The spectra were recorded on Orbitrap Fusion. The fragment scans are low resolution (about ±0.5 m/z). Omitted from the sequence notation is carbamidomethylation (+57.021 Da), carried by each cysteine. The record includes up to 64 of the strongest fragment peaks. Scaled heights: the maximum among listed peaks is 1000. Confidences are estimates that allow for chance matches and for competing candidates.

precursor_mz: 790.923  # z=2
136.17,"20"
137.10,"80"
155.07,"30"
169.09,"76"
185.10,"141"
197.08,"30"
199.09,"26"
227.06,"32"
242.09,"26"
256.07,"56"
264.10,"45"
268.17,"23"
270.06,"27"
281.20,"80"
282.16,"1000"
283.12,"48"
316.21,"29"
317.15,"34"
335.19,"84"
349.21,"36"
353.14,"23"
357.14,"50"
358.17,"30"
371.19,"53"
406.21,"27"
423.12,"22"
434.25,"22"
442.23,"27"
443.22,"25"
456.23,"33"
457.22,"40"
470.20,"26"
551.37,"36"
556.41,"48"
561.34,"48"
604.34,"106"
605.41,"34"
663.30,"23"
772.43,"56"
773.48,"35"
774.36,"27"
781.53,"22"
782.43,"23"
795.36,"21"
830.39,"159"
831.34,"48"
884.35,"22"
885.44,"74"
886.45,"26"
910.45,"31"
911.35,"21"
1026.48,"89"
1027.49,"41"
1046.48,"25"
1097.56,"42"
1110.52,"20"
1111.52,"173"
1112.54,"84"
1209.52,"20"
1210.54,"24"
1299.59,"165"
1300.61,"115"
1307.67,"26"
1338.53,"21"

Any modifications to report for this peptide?
Yes, report a heavy SILAC label on K10 and a heavy SILAC label on R15.

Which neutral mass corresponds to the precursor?
1579.831 Da, from (m/z − 1.00728) × 2.

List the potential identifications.
1. TTAPVPEPTK[+8.0142]PGDPR[+10.0083]: confident, 99%

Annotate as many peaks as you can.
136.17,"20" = unassigned
137.10,"80" = unassigned
155.07,"30" = unassigned
169.09,"76" = unassigned
185.10,"141" = y1 or b2-H2O
197.08,"30" = unassigned
199.09,"26" = unassigned
227.06,"32" = unassigned
242.09,"26" = unassigned
256.07,"56" = b3-H2O
264.10,"45" = y2-H2O
268.17,"23" = unassigned
270.06,"27" = unassigned
281.20,"80" = unassigned
282.16,"1000" = y2
283.12,"48" = unassigned
316.21,"29" = unassigned
317.15,"34" = unassigned
335.19,"84" = unassigned
349.21,"36" = unassigned
353.14,"23" = b4-H2O
357.14,"50" = unassigned
358.17,"30" = unassigned
371.19,"53" = b4
406.21,"27" = unassigned
423.12,"22" = unassigned
434.25,"22" = unassigned
442.23,"27" = a5
443.22,"25" = unassigned
456.23,"33" = unassigned
457.22,"40" = unassigned
470.20,"26" = b5
551.37,"36" = y5
556.41,"48" = y10 2+
561.34,"48" = unassigned
604.34,"106" = unassigned
605.41,"34" = unassigned
663.30,"23" = unassigned
772.43,"56" = unassigned
773.48,"35" = unassigned
774.36,"27" = unassigned
781.53,"22" = unassigned
782.43,"23" = unassigned
795.36,"21" = unassigned
830.39,"159" = unassigned
831.34,"48" = unassigned
884.35,"22" = unassigned
885.44,"74" = y8
886.45,"26" = y8 isotope
910.45,"31" = unassigned
911.35,"21" = unassigned
1026.48,"89" = unassigned
1027.49,"41" = unassigned
1046.48,"25" = unassigned
1097.56,"42" = unassigned
1110.52,"20" = b11-NH3
1111.52,"173" = y10
1112.54,"84" = y10 isotope
1209.52,"20" = unassigned
1210.54,"24" = y11
1299.59,"165" = b13
1300.61,"115" = b13 isotope
1307.67,"26" = y12
1338.53,"21" = unassigned

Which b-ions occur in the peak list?
b4, b5 and b13.

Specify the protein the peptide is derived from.
Zinc finger CCCH domain-containing protein 18 (ZC3H18, Q86VM9), residues 652 to 666.

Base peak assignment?
For m/z 282.16, the assignment is y2: the last 2 residues (PR), charge 1+.

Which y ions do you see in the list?
y2, y5, y8, y10, y11 and y12.